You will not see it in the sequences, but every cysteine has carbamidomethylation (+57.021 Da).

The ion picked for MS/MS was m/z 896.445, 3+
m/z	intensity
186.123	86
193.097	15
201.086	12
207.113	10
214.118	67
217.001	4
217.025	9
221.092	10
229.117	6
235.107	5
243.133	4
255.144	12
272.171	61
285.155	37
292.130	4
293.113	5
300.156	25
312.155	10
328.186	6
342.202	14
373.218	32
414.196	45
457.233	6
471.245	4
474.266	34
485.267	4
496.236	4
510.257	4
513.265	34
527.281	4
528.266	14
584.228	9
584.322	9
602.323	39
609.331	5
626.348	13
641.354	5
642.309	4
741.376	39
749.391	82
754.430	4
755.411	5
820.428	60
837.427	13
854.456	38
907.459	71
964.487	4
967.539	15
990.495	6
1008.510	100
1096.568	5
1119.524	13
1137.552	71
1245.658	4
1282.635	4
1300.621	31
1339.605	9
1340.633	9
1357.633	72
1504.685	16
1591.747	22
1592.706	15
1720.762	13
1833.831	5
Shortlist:
1. NVAEVLDILESFGYETSAFQTTPR | almost certain, 99%
Mods: none | Molecular formula: C120H183N29O41 | Intensity explained: 87% | Bonds covered: 20 of 23 | Taxon: Streptococcus mutans | Neutral mass: 2686.313 Da | Order not fixed by the main ion series: N1-V2, S11-F12, P23-R24
Annotation:
272.171 → y2+
373.218 → y3+
474.266 → y4+
602.323 → y5+
749.391 → y6+
820.428 → y7+
907.459 → y8+
1008.510 → y9+
1137.552 → y10+
1300.621 → y11+
1357.633 → y12+
1591.747 → y14+
1720.762 → y15+
214.118 → b2+
285.155 → b3+
414.196 → b4+
513.265 → b5+
626.348 → b6+
741.376 → b7+
854.456 → b8+
967.539 → b9+
255.144 → y2-NH3+
990.495 → y9-H2O+
496.236 → b5-NH3+
837.427 → b8-NH3+
186.123 → a2+
485.267 → a5+
193.097 → int GY-CO
201.086 → int AE
207.113 → int SF-CO
221.092 → int GY
229.117 → int EV
235.107 → int SF
243.133 → int LE
292.130 → int SFG
293.113 → int YE
300.156 → int VAE
328.186 → int VLD
342.202 → int EVL
471.245 → int DILE

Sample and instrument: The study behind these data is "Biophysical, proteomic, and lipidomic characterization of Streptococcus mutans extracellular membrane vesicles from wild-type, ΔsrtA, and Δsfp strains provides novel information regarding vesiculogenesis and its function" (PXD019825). Biological source: Streptococcus mutans serotype C. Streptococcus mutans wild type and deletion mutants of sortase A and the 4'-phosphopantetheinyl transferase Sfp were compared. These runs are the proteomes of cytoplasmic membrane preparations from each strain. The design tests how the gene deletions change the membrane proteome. Recorded for this sample: material: cytoplasmic membrane; medium: Terleckyj defined medium; genotype: sfp deletion. Proteins were subjected to digestion with trypsin. Tandem mass spectra were obtained on Q Exactive HF.